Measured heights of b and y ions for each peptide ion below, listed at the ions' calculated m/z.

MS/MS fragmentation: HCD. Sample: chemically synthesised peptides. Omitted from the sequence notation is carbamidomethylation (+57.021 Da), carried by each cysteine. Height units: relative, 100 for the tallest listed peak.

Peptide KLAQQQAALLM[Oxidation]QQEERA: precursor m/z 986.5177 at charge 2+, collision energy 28
1403.695 = 43 = y12, 1275.636 = 52 = y11, 1212.677 = 25 = b11, 1204.599 = 89 = y10, 1133.562 = 76 = y9,
1065.641 = 44 = b10, 1020.478 = 100 = y8, 952.557 = 60 = b9, 941.994 = 77 = b16++, 907.394 = 77 = y7,
839.473 = 65 = b8, 830.410 = 22 = y14++, 768.436 = 52 = b7, 760.358 = 49 = y6, 697.399 = 40 = b6,
632.300 = 34 = y5, 569.341 = 31 = b5, 504.241 = 40 = y4, 375.199 = 38 = y3, 313.223 = 30 = b3,
246.156 = 40 = y2, 242.186 = 22 = b2

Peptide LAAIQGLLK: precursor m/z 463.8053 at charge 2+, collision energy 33
813.519 = 59 = y8, 742.482 = 100 = y7, 671.445 = 32 = y6, 667.414 = 3 = b7, 558.361 = 39 = y5,
554.330 = 9 = b6, 430.302 = 35 = y4, 373.281 = 7 = y3, 371.745 = 1 = y7++, 369.250 = 1 = b4,
336.226 = 3 = y6++, 260.197 = 16 = y2, 256.166 = 26 = b3, 185.128 = 82 = b2, 147.113 = 16 = y1

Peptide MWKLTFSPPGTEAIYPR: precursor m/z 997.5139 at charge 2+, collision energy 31
1548.806 = 18 = y14, 1435.722 = 35 = y13, 1334.674 = 31 = y12, 1187.605 = 47 = y11, 1100.573 = 100 = y10,
1003.521 = 13 = y9, 991.507 = 1 = b8, 931.994 = 1 = y16++, 906.468 = 4 = y8, 894.454 = 15 = b7,
838.954 = 15 = y15++, 807.422 = 7 = b6, 748.399 = 1 = y6, 660.354 = 9 = b5, 619.356 = 5 = y5,
559.306 = 29 = b4, 550.790 = 6 = y10++, 446.222 = 9 = b3, 435.235 = 7 = y3, 318.127 = 23 = b2,
272.172 = 6 = y2, 175.119 = 2 = y1

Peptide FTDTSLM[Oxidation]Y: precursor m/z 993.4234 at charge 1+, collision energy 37
665.314 = 2 = b6, 552.230 = 7 = b5, 465.198 = 11 = b4, 442.201 = 8 = y3, 364.150 = 41 = b3,
329.117 = 100 = y2, 249.123 = 77 = b2, 182.081 = 5 = y1